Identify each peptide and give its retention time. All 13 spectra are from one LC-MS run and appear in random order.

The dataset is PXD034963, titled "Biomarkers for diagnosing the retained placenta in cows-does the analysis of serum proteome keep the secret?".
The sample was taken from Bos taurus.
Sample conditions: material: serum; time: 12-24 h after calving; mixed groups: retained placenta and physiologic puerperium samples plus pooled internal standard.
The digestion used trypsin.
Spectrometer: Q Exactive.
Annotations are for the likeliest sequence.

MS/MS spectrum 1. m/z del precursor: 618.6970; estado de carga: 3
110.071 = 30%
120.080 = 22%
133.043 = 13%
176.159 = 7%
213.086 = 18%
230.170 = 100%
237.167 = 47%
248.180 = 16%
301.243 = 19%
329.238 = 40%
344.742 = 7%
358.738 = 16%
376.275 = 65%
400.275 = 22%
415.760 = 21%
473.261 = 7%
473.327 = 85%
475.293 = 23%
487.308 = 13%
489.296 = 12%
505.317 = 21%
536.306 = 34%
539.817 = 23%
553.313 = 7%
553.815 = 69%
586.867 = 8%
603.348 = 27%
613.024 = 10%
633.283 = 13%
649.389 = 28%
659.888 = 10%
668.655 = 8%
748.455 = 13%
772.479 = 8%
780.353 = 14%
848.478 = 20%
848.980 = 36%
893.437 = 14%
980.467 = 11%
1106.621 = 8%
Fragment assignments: y1+ +K[+229.1629] 376.275, y2+ +C[+57.0215] 536.306, y3+ +L 649.389, y4+ +V 748.455, b2++ +[+229.1629]-K[+229.1629]E 358.738, b3++ +N 415.760, b4++ +F 489.296, b5+ +E 1106.621, b5++ 553.815, b6++ +V 603.348, b7++ +L 659.888, precursor-NH3+++ 613.024, immonium F 120.080, immonium C(cam) 133.043, cleaved tag 230.170
Proposed sequence: [+229.1629]-K[+229.1629]ENFEVLC[+57.0215]K[+229.1629] (prob. 0.99)
Retention time: 66.7 min

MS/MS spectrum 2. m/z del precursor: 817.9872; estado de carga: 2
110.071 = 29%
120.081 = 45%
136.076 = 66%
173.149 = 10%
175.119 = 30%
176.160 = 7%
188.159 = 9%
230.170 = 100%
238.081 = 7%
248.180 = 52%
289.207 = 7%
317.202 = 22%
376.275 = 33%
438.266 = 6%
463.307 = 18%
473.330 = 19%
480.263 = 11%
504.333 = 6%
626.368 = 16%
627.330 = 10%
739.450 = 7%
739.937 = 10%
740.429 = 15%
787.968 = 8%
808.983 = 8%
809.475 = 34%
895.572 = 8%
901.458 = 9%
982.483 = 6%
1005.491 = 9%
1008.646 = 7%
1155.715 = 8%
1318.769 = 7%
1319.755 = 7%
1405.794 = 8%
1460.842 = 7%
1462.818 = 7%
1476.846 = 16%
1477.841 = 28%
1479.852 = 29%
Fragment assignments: y1+ +R 175.119, y5+ 895.572, y6+ +L 1008.646, y7+ +F 1155.715, y8+ +Y 1318.769, b1+ +[+229.1629]-S 317.202, b2+ +Y 480.263, b3+ +F 627.330, b4+ +L 740.429, b8+ 1460.842, a1+ 289.207, precursor-H2O++ 808.983, precursor-NH3++ 809.475, immonium F 120.081, immonium Y 136.076, cleaved tag 230.170
Proposed sequence: [+229.1629]-SYFLYSK[+229.1629]LR (prob. 0.99)
Retention time: 73.2 min

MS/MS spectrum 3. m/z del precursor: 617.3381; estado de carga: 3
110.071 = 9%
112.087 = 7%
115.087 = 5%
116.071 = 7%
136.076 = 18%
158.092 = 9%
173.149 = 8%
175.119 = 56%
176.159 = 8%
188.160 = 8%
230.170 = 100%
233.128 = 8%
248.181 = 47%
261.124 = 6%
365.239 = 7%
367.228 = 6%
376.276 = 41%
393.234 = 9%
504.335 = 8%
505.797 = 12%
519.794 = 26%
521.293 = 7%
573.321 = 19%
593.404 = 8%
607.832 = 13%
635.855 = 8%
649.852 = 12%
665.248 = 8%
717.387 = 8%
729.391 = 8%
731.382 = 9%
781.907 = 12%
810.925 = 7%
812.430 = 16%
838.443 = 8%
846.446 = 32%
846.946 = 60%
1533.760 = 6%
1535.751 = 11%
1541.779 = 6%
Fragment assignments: y1+ +R 175.119, y6+ 812.430, y9++ +QC[+57.0215]K[+229.1629] 729.391, b1+ +[+229.1629]-Y 393.234, b2+ +Q 521.293, b4++ +C[+57.0215]K[+229.1629] 519.794, b6++ +PY 649.852, b7++ +Y 731.382, b8++ +T 781.907, b9++ +L 838.443, y1-NH3+ 158.092, a1+ 365.239, immonium R-NH3 112.087, immonium Y 136.076, cleaved tag 230.170
Proposed sequence: [+229.1629]-YQC[+57.0215]K[+229.1629]PYYTLR (prob. 0.99)
Retention time: 60.0 min

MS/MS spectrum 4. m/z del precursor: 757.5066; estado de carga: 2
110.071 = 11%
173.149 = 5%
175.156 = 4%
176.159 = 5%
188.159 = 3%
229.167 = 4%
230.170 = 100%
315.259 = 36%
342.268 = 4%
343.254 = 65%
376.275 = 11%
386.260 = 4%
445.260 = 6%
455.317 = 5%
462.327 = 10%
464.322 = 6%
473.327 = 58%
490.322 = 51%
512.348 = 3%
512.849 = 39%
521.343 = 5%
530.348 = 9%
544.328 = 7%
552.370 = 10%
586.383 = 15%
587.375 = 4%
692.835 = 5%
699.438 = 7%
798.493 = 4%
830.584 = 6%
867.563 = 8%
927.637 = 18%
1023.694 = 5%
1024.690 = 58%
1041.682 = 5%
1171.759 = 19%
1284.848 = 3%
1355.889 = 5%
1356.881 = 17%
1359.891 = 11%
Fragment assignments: y1+ +K[+229.1629] 376.275, y2+ +P 473.327, y3+ +N 587.375, y6+ +LNK[+229.1629] 1171.759, y6++ 586.383, b1+ +[+229.1629]-I 343.254, b4+ +LNK[+229.1629] 927.637, b4++ 464.322, b5+ +N 1041.682, b5++ 521.343, b3-H2O+ 552.370, b4-H2O++ 455.317, a1+ 315.259, internal-LNK[+229.1629]N 699.438, cleaved tag 230.170
Proposed sequence: [+229.1629]-ILNK[+229.1629]NPK[+229.1629] (prob. 0.85); alternatively other (prob. 0.15)
Retention time: 63.9 min

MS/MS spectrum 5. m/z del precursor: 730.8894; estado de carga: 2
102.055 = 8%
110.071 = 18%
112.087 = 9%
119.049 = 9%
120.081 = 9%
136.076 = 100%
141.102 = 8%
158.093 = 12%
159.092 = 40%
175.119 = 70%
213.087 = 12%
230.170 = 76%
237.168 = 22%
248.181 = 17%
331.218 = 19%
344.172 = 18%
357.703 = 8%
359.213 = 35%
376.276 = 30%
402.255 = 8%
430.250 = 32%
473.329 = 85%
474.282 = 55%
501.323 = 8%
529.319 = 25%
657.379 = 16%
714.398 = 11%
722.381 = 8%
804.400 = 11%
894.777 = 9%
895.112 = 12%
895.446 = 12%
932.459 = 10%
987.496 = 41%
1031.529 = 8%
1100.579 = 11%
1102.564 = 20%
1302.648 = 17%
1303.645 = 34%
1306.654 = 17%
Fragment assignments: y1+ +R 175.119, y3+ +LW 474.282, y7+ 804.400, y8+ +Q 932.459, y9+ +V 1031.529, y10+ +A 1102.564, b1+ +[+229.1629]-E 359.213, b2+ +A 430.250, b3+ +V 529.319, b4+ +Q 657.379, b5+ +G 714.398, b8+ +ASD 987.496, b9+ +L 1100.579, y1-NH3+ 158.093, y2-NH3+ 344.172, a1+ 331.218, a2+ 402.255, a3+ 501.323, precursor-NH3++ 722.381, immonium E 102.055, immonium R-NH3 112.087, immonium W 159.092, cleaved tag 230.170
Proposed sequence: [+229.1629]-EAVQGASDLWR (prob. 0.99)
Retention time: 69.4 min

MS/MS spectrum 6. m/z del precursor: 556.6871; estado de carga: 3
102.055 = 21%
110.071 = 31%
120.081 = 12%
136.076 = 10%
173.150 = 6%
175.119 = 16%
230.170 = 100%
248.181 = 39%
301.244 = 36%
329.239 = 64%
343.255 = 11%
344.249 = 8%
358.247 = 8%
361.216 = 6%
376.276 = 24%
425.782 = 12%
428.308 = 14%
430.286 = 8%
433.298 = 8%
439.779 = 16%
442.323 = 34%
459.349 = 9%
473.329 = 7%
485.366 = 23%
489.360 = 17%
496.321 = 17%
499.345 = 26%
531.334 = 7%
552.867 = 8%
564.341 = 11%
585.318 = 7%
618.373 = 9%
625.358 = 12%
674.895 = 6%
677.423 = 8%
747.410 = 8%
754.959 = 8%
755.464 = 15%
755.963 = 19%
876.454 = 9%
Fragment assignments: y1+ +K[+229.1629] 376.276, y2+ +G 433.298, y3+ +M 564.341, y4+ +I 677.423, y7+++ +QYL 361.216, b2++ +[+229.1629]-K[+229.1629]Q 358.247, b3++ +Y 439.779, b4++ +L 496.321, b5++ +I 552.867, immonium Y 136.076, cleaved tag 230.170
Proposed sequence: [+229.1629]-K[+229.1629]QYLIMGK[+229.1629] (prob. 0.99)
Retention time: 66.7 min

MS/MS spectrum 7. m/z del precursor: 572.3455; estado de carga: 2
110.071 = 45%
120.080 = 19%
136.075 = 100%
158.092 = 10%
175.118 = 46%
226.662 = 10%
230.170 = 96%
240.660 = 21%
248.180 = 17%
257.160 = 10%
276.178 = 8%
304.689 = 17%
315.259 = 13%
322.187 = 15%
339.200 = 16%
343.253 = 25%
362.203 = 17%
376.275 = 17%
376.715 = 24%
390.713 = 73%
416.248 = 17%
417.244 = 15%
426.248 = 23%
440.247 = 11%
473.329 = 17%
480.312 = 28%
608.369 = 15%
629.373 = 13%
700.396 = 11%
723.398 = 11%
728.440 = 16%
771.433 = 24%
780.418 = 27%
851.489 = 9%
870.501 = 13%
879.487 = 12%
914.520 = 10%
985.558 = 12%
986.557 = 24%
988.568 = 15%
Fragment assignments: y1+ +R 175.118, y7+ 629.373, y8+ +V 728.440, b1+ +[+229.1629]-W 416.248, b5+ 700.396, b6+ +A 771.433, b7+ +V 870.501, y1-NH3+ 158.092, y2-NH3+ 257.160, cleaved tag 230.170
Proposed sequence: [+229.1629]-WVAGGAVVR (prob. 0.99)
Retention time: 65.2 min

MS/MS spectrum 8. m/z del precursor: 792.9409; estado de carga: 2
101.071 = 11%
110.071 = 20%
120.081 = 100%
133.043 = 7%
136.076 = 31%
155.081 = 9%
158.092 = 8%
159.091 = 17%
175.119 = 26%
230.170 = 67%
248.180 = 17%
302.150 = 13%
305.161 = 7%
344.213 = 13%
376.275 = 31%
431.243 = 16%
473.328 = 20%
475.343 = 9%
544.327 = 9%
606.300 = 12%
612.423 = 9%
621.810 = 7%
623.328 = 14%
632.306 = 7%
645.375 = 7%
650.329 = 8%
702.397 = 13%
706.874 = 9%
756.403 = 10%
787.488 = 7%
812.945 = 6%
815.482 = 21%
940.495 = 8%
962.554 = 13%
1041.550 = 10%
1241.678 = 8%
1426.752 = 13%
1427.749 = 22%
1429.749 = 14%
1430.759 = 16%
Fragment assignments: y1+ +R 175.119, y5+ 623.328, y8+ +GLF 940.495, y9+ +T 1041.550, y11+ +SL 1241.678, b1+ +[+229.1629]-N 344.213, b2+ +S 431.243, b3+ +L 544.327, b4+ +T 645.375, b5+ +G 702.397, b6+ +L 815.482, b7+ +F 962.554, y1-NH3+ 158.092, y2-NH3+ 305.161, y5-NH3+ 606.300, a6+ 787.488, internal-PG 155.081, internal-FPG 302.150, immonium F 120.081, cleaved tag 230.170
Proposed sequence: [+229.1629]-NSLTGLFPGFFR (prob. 0.99)
Retention time: 101.0 min

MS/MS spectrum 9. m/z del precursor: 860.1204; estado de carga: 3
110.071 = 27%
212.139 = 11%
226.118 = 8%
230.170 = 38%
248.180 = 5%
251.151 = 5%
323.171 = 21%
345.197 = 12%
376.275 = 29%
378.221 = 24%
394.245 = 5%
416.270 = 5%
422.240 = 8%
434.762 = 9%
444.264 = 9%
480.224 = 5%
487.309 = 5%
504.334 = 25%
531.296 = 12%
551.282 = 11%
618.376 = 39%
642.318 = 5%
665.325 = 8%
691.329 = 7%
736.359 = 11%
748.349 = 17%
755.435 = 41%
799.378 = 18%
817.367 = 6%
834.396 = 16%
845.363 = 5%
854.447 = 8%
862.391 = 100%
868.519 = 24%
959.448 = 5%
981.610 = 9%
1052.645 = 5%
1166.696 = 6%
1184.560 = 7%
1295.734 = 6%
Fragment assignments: y1+ +K[+229.1629] 376.275, y2+ +Q 504.334, y3+ +N 618.376, y4+ +H 755.435, y4++ 378.221, y5+ +I 868.519, y5++ 434.762, y6+ +I 981.610, y7+ +A 1052.645, y9+ +EN 1295.734, b1+ +[+229.1629]-D 345.197, b2+ +V 444.264, b3+ +S 531.296, b4+ +C[+57.0215] 691.329, b5+ +G 748.349, b6+ +N 862.391, b7+ +P 959.448, b9+ +PQ 1184.560, y2-NH3+ 487.309, b6-NH3+ 845.363, a2+ 416.270, a6+ 834.396, precursor-NH3+++ 854.447, internal-PQ 226.118, internal-IH 251.151, internal-PPQ 323.171, internal-PPQV 422.240, internal-PPQVE 551.282, internal-PPQVEN 665.325, immonium H 110.071, cleaved tag 230.170
Proposed sequence: [+229.1629]-DVSC[+57.0215]GNPPQVENAIIHNQK[+229.1629] (prob. 0.99)
Retention time: 63.4 min

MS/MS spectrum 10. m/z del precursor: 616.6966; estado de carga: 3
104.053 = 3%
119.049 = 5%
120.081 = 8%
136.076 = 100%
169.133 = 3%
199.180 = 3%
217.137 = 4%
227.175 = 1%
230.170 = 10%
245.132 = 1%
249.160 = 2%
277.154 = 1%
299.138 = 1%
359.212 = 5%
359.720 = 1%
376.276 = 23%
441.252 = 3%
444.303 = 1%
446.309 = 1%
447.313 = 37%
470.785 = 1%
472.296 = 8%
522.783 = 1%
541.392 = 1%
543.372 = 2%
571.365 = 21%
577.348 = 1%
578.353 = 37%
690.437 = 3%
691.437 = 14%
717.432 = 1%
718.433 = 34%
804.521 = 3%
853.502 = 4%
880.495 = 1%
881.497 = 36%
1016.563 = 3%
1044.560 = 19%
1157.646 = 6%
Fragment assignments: y1+ +K[+229.1629] 376.276, y2+ +A 447.313, y3+ +M 578.353, y4+ +I 691.437, y5+ +L 804.521, b1+ +[+229.1629]-E 359.212, b2+ +L 472.296, b3+ +V 571.365, b4+ +F 718.433, b5+ +Y 881.497, b6+ +Y 1044.560, b7+ +L 1157.646, a2+ 444.303, a3+ 543.372, a4+ 690.437, a5+ 853.502, a6+ 1016.563, internal-LI-CO 199.180, internal-IM-CO 217.137, internal-LI 227.175, internal-IM 245.132, internal-YL-CO 249.160, internal-YL 277.154, immonium M 104.053, immonium F 120.081, immonium Y 136.076, cleaved tag 230.170
Proposed sequence: [+229.1629]-ELVFYYLIMAK[+229.1629] (prob. 0.99)
Retention time: 113.3 min

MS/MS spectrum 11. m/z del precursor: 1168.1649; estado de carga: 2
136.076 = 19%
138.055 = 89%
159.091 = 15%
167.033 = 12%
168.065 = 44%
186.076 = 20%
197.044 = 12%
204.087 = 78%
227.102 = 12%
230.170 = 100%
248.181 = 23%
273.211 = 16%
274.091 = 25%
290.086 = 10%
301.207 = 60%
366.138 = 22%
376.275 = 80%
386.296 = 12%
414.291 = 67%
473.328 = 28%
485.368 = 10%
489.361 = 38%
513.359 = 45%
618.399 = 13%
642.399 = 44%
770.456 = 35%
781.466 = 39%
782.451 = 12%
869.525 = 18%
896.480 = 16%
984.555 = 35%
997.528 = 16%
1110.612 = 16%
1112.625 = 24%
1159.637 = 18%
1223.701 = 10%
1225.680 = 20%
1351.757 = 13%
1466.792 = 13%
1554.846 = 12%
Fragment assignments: y1+ +K[+229.1629] 376.275, y2+ +I 489.361, y3+ +E 618.399, y4+ +Y 781.466, y5+ +D 896.480, y6+ +T 997.528, y7+ +L 1110.612, y8+ +L 1223.701, y9+ +Q 1351.757, y10+ +D 1466.792, b1+ +[+229.1629]-A 301.207, b2+ +L 414.291, b3+ +V 513.359, b4+ +E 642.399, b5+ +Q 770.456, b6+ +V 869.525, b7+ +D 984.555, b8+ +Q 1112.625, b9+ +L 1225.680, b12+ +LTD 1554.846, a1+ 273.211, a2+ 386.296, a3+ 485.368, precursor-NH3++ 1159.637, immonium Y 136.076, cleaved tag 230.170
Proposed sequence: [+229.1629]-ALVEQVDQLLTDYEIK[+229.1629] (prob. 0.99)
Retention time: 112.9 min

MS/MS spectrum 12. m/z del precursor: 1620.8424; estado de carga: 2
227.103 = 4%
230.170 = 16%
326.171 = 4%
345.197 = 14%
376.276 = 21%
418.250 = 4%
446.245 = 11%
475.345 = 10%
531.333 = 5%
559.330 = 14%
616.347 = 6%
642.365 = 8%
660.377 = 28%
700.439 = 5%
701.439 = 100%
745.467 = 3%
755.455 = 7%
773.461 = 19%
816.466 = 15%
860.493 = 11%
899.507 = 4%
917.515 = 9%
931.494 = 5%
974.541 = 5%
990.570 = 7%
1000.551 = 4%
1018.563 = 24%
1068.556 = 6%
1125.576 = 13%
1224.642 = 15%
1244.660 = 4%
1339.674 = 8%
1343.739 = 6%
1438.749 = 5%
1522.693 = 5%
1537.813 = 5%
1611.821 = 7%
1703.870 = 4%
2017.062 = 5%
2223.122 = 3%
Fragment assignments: y1+ +K[+229.1629] 376.276, y2+ +V 475.345, y4+ +PE 701.439, y5+ +D 816.466, y6+ +D 931.494, y7+ +H 1068.556, y8+ +G 1125.576, y9+ +V 1224.642, y10+ +D 1339.674, y11+ +V 1438.749, y12+ +V 1537.813, y18+ 2223.122, b1+ +[+229.1629]-D 345.197, b2+ +T 446.245, b3+ +L 559.330, b4+ +T 660.377, b5+ +I 773.461, b6+ +S 860.493, b7+ +G 917.515, b8+ +T 1018.563, b10+ +PE 1244.660, b11+ +V 1343.739, b14+ +TC[+57.0215]V 1703.870, b4-H2O+ 642.365, b5-H2O+ 755.455, b7-H2O+ 899.507, b8-H2O+ 1000.551, a2+ 418.250, a3+ 531.333, a5+ 745.467, a8+ 990.570, internal-PE 227.103, internal-PEV 326.171, cleaved tag 230.170
Proposed sequence: [+229.1629]-DTLTISGTPEVTC[+57.0215]VVVDVGHDDPEVK[+229.1629] (prob. 0.99)
Retention time: 84.7 min

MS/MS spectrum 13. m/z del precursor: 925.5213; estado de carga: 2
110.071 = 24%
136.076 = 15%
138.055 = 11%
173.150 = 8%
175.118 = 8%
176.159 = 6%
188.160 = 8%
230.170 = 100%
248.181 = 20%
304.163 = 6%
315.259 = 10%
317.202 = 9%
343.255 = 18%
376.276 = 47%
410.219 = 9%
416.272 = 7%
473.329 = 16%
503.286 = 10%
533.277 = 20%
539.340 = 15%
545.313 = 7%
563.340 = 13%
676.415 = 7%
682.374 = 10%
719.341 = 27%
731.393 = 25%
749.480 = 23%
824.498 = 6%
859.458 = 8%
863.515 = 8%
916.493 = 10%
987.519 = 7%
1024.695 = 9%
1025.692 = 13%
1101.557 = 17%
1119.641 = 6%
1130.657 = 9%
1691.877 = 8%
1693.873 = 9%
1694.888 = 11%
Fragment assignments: y1+ +K[+229.1629] 376.276, y2+ +Y 539.340, y4+ +PL 749.480, y5+ +N 863.515, y7+ +QQ 1119.641, b1+ +[+229.1629]-I 343.255, b2+ +C[+57.0215] 503.286, b4+ +LD 731.393, b5+ +Q 859.458, b6+ +Q 987.519, b7+ +N 1101.557, a1+ 315.259, immonium Y 136.076, cleaved tag 230.170
Proposed sequence: [+229.1629]-IC[+57.0215]LDQQNPLYK[+229.1629] (prob. 0.90)
Retention time: 78.2 min